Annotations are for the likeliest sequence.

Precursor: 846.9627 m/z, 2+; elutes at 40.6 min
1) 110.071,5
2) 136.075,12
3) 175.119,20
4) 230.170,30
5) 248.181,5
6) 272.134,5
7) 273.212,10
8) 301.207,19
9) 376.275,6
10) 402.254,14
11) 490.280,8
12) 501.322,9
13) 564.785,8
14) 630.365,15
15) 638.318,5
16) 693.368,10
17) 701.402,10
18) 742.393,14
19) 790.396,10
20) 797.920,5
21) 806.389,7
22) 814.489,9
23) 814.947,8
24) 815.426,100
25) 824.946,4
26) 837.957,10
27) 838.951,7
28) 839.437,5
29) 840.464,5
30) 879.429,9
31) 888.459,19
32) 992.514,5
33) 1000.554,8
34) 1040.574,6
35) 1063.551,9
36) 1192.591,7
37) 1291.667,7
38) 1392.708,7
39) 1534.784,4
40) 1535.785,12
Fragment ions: 175.119 y1, 693.368 y7, 879.429 y9, 992.514 y10, 1063.551 y11, 1192.591 y12, 1392.708 y14, 301.207 b1, 402.254 b2, 501.322 b3, 630.365 b4, 701.402 b5, 814.489 b6, 1000.554 b8, 1291.667 b11, 272.134 y3-NH3, 273.212 a1, 837.957 precursor-H2O²⁺, 136.075 imm Y, 230.170 cleaved tag
Putative IDs:
* [TMT6plex]-ATVEALGEYAGLGGR (99%)
PTMs: a TMT 6/10/11-plex tag on the N-terminus | Calculated monoisotopic mass: 1691.9045 Da | Error: +3.7 ppm | Species: Oceanidesulfovibrio marinus | Observed mass: 1691.911 Da

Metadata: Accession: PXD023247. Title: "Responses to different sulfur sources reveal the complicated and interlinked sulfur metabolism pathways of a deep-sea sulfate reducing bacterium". The sample was obtained from Oceanidesulfovibrio marinus. Sample conditions: run type: fraction series; strain: CS1; material: cells. Proteolysis: trypsin. Precursors were fragmented using HCD; instrument: Q Exactive Plus.